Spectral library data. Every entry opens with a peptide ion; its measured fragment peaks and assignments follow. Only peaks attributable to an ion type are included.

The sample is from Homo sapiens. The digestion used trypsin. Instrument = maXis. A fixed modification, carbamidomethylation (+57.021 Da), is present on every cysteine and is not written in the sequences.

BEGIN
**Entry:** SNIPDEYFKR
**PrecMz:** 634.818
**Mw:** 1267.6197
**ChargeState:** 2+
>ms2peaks
954.47; 100 (y7)
1067.56; 10 (y8)
742.39; 8 (y5)
613.35; 5 (y4)
857.42; 4 (y6)
202.08; 2 (b2)
315.17; 2 (b3)
1181.59; 2 (y9)
656.28; 2 (b6)
936.44; 2 (y7-H2O)
371.70; 1 (y5++)
END
Confidence: 0.99